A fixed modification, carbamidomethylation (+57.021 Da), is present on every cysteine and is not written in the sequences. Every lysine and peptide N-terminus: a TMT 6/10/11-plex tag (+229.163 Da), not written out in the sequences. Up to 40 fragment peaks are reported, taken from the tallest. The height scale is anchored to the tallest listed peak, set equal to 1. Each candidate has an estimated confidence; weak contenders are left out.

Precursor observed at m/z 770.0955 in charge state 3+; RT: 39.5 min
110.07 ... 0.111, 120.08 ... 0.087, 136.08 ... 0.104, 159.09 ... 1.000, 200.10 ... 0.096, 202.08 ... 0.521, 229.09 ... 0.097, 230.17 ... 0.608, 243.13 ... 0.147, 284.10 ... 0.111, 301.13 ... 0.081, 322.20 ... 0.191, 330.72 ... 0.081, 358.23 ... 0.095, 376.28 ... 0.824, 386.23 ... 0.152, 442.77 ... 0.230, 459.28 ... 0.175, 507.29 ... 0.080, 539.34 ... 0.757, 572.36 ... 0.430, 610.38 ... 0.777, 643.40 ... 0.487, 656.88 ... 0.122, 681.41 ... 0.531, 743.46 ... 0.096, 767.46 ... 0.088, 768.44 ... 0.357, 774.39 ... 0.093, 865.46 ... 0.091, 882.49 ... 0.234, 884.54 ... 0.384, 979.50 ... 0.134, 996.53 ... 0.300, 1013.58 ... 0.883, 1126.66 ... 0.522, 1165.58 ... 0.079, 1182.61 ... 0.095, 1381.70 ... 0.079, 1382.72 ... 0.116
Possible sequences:
#1 QTLAQIELWNNSAAYK 99%
PTMs: only the fixed ones | Calculated monoisotopic mass: 2307.2629 Da | Precursor error: +0.8 ppm | Bond coverage: 14 of 15 | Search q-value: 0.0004 | From protein: Adenosylhomocysteinase (ahcY, A0AAD1DUZ9) | Residues: 370-385 | Measured neutral mass: 2307.265 Da | Stretches of unproven order: Q5-I6
Annotated peaks:
mz,ion
136.08,Y immonium
159.09,W immonium
200.10,int(AQ)
229.09,int(NN)
230.17,whole tag
243.13,int(IE)
301.13,int(WN)
358.23,b1
376.28,y1
459.28,b2
539.34,y2
572.36,b3
610.38,y3
643.40,b4
681.41,y4
768.44,y5
865.46,y6-NH3
882.49,y6
884.54,b6
979.50,y7-NH3
996.53,y7
1013.58,b7
1126.66,b8
1165.58,y8-NH3
1182.61,y8

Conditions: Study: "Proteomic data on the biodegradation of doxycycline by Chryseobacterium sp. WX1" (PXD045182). Sample from Chryseobacterium sp. P567. Experimental condition: strain: WX1; material: cells; time: 24 h; medium: doxycycline degradation medium. The digest was prepared with trypsin. Setup: Orbitrap Exploris 480, HCD.